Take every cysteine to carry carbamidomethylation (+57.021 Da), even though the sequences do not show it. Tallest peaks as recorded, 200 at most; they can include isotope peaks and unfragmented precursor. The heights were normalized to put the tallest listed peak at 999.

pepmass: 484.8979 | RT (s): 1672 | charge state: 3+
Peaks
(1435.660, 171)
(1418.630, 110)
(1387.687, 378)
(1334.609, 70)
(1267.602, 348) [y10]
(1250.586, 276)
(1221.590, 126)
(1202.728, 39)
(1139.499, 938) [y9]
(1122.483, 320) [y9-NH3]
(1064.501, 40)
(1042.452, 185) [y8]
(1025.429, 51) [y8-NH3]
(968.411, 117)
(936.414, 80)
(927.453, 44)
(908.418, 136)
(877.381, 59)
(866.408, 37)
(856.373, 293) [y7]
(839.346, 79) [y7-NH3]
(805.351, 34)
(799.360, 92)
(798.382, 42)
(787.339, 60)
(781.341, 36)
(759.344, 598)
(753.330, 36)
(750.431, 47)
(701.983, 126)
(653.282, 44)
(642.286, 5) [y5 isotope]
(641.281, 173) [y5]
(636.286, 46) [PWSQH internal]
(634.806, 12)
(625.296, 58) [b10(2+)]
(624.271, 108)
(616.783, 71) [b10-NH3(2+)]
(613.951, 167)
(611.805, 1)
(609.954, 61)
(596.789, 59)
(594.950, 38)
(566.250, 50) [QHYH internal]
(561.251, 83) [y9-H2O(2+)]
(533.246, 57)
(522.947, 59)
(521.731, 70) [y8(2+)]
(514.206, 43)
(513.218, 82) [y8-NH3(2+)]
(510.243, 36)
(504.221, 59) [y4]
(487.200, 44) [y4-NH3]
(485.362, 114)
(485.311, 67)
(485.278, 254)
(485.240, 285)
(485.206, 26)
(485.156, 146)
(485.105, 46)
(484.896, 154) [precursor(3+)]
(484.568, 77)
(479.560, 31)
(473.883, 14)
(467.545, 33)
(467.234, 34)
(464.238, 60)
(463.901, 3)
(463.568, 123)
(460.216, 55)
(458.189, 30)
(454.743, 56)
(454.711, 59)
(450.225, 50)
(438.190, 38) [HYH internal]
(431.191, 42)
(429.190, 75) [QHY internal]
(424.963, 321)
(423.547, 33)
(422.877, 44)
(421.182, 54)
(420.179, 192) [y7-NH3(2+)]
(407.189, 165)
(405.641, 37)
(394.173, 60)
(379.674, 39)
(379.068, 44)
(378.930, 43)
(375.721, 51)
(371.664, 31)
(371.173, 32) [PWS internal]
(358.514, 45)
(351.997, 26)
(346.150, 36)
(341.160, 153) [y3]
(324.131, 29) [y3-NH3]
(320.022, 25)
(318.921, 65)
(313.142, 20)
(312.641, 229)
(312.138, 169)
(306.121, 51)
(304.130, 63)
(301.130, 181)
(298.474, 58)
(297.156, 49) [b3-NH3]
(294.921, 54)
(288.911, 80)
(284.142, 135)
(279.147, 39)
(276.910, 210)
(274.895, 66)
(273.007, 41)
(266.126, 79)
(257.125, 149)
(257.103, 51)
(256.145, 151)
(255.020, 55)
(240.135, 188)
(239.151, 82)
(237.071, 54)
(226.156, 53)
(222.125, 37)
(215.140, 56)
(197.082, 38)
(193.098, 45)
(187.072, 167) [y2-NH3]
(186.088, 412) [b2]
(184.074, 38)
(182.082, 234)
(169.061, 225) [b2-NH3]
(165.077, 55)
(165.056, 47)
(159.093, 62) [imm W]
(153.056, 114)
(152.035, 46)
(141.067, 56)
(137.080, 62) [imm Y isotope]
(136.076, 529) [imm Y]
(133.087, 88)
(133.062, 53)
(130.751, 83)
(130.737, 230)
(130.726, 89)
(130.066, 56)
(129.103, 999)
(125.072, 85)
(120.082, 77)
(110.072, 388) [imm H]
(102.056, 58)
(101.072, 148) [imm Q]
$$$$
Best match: GQKPWSQHYHQG 0.99
Formula: C65H89N21O18 | Monoisotopic mass: 1451.6694 Da | Share of listed intensity explained: 34% | Cleavages seen: 8 of 11 | Protein's organism: Homo sapiens | Order not fixed by the main ion series: G1-Q2, S6-Q7, Q11-G12

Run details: The sample derives from Homo sapiens. Conditions of this sample: strain: Fibro-iPSC; material: cells; treatment: untreated; extract: MHC class I immunoprecipitation (W6/32). Enzyme field: none; sample not digested. The measurements were made on Q Exactive HF.